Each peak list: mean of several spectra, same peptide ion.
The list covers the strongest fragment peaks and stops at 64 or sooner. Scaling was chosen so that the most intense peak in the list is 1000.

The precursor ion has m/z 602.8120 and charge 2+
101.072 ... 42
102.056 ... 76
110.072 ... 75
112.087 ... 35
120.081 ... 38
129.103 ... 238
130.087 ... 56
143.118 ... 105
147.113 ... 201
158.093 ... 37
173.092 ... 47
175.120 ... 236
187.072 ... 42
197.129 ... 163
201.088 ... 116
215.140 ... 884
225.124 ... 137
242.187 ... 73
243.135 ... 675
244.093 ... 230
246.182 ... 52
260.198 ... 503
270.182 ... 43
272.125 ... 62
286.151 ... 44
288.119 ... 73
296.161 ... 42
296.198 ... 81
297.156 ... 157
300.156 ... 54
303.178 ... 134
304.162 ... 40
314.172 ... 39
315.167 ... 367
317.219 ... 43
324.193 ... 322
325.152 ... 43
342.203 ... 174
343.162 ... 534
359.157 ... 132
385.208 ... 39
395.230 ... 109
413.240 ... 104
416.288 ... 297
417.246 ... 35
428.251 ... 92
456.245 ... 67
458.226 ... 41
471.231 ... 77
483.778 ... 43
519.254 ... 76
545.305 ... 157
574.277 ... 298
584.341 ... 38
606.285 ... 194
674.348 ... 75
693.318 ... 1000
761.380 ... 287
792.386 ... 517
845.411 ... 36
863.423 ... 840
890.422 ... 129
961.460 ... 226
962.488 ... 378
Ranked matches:
#1 ELVAVSSSEQR - almost certain
PTMs: none | Formula: C49H85N15O20 | Intensity explained: 53%
Peak assignments:
y6	693.318
a2	215.140
y8	863.423
b2	243.135
y7	792.386
y9	962.488
b3-H2O	324.193
y1	175.120
y5	606.285
b3	342.203
b2-H2O	225.124
y2	303.178
b4-H2O	395.230
b4	413.240
a1	102.056
y4	519.254
y2-NH3	286.151
int VAV	270.182
immonium Q	101.072
y1-NH3	158.093
y8-H2O	845.411
immonium R-NH3	112.087

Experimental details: Sample source (organism): Escherichia coli. Spectra were acquired by HCD fragmentation.